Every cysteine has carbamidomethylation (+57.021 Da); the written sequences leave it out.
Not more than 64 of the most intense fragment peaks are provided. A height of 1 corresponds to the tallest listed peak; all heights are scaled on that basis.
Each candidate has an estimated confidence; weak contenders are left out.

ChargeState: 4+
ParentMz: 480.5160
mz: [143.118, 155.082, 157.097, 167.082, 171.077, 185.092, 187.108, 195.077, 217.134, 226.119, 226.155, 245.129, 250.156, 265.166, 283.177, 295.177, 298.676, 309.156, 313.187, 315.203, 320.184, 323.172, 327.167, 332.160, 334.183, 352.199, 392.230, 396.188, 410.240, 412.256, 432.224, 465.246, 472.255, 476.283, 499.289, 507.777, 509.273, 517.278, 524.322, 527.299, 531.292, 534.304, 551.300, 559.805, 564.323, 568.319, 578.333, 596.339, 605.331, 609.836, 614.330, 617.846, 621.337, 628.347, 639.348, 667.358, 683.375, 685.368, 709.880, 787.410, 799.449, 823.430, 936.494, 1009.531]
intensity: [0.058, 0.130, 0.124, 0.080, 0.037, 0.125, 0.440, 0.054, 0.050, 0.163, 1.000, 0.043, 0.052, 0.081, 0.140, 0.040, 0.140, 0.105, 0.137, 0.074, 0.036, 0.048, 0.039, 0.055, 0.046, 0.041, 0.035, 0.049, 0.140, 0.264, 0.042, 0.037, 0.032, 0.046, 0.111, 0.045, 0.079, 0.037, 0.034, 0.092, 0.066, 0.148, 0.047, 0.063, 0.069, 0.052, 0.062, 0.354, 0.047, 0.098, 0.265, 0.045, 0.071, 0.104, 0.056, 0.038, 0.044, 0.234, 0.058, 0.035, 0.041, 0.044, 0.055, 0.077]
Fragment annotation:
- 226.155: int PK
- 187.108: y2
- 596.339: y6
- 614.330: b6
- 412.256: y4
- 685.368: b7
- 226.119: int PQ
- 283.177: b3
- 410.240: int PSPK
- 298.676: y6^2
- 313.187: int SPK
- 155.082: b2
- 185.092: int SP
- 157.097: int SP-CO
- 499.289: y5
- 309.156: int PQT-H2O
- 628.347: int PKPFSA
- 609.836: b12-H2O^2
- 527.299: b5
- 265.166: b3-H2O
- 167.082: int SP-H2O
- 1009.531: y10
- 315.203: y3
- 559.805: b11-NH3^2
- 578.333: y6-H2O
- 639.348: int PKPQTS
- 332.160: int PFS
- 568.319: b11^2
- 217.134: int PF-CO
- 334.183: b7-H2O^2
- 617.846: y12^2
- 683.375: y7
- 245.129: int PF
- 295.177: int SPK-H2O
- 327.167: int PQT
- 667.358: b7-H2O
Candidate sequences:
1. GPKPFSAPKPQTSPSPKPA 0.99
PTMs: none; Chemical formula: C88H139N23O25; Monoisotopic mass: 1918.0312 Da; Share of listed intensity explained: 78%; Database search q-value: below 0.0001; From protein: Adenylyl cyclase-associated protein 1 (Cap1, P40124); Position in protein: 295-313; Residues the ladder does not order: G1-P2, P4-F5, P8-K9, P10-Q11, P18-A19

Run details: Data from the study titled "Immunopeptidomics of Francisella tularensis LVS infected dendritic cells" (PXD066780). These peptides were analyzed without prior protease digestion. The mass spectrometer used for acquisition was Q Exactive.